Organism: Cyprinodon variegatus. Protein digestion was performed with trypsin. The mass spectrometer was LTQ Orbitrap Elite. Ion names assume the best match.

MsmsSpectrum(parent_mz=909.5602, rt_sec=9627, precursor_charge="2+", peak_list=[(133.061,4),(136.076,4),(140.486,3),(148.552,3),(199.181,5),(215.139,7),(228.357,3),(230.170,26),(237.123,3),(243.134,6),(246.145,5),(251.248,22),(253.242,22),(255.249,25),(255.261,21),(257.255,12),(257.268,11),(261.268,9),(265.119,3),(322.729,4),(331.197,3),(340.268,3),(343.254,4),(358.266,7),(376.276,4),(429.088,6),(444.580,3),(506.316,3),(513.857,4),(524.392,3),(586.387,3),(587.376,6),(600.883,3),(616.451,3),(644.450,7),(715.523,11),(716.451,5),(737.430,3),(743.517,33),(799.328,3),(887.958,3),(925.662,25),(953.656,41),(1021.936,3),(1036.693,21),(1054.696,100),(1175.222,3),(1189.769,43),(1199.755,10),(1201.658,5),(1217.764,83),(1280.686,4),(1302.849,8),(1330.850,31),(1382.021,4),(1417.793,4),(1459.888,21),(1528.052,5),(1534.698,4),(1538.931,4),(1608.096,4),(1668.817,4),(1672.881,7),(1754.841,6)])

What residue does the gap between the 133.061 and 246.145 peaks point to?
The separation is 113.084, consistent with leucine or isoleucine (L/I) at residue mass 113.084.

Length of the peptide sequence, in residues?
Its length is 12 residues.

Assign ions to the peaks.
133.061 = y1, 136.076 = immonium Y, 215.139 = IT internal, 230.170 = whole tag, 237.123 = TY-CO internal, 243.134 = LE internal, 246.145 = y2, 265.119 = TY internal, 616.451 = a2, 644.450 = b2, 715.523 = a3, 743.517 = b3, 925.662 = a5, 953.656 = b5, 1036.693 = b6-H2O, 1054.696 = b6, 1189.769 = a7, 1199.755 = b7-H2O, 1217.764 = b7, 1302.849 = a8, 1330.850 = b8, 1459.888 = b9

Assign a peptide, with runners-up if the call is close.
[TMT6plex]-GK[TMT6plex]VPITYLELLN (confidence 99%)

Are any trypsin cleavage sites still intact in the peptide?
1, on the C-terminal side of K2.

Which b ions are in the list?
b2, b3, b5, b6, b7, b8 and b9.

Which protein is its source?
Endophilin-B1 (A0A3Q2CW76), residues 353 to 364.